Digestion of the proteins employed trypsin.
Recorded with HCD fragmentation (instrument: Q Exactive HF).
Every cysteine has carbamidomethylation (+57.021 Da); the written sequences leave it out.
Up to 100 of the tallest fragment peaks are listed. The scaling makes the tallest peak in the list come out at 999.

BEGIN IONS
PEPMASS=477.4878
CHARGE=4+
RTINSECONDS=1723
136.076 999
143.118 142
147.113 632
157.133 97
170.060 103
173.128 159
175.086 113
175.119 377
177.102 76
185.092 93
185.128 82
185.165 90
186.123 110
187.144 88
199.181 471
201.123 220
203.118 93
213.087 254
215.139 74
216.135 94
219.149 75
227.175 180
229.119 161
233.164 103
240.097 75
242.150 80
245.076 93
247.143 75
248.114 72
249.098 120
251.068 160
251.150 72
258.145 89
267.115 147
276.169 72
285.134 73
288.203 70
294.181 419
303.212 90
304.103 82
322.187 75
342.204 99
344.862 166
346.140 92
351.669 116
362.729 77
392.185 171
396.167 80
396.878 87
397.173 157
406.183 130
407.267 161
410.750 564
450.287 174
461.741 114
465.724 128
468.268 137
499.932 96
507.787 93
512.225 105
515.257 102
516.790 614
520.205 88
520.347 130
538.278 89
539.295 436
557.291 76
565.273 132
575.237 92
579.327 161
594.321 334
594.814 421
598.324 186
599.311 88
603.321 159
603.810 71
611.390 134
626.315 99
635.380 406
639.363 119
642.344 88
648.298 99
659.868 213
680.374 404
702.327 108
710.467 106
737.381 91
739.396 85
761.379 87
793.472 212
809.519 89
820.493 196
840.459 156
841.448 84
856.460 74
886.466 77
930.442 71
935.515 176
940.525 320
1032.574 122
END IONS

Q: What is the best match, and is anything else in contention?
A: M[Oxidation]FDSSKYPDGKDLLFK
Reliability: 99%

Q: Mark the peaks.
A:
m/z 147.11: y1 +K
m/z 294.18: y2 +F
m/z 407.27: y3 +L
m/z 520.35: y4 +L
m/z 635.38: y5 +D
m/z 820.49: y7 +GK
m/z 410.75: y7^2
m/z 935.52: y8 +D
m/z 468.27: y8^2
m/z 1032.57: y9 +P
m/z 516.79: y9^2
m/z 344.86: y9^3
m/z 598.32: y10^2 +Y
m/z 499.93: y13^3 +SSK
m/z 538.28: y14^3 +D
m/z 276.17: y2-H2O
m/z 507.79: y9-H2O^2
m/z 346.14: b3-CH4SO
m/z 520.21: b5-CH4SO
m/z 648.30: b6-CH4SO
m/z 267.12: a2
m/z 342.20: int(DLL)
m/z 626.32: int(PDGKDL)
m/z 136.08: immonium Y
Probably mixed in: LLQHFITEFKR, charge 3, m/z 477.94; its peaks: y1 175.12, b2 227.18, y2 303.21, y4 579.33, b5 639.36, y5 680.37, y7 940.53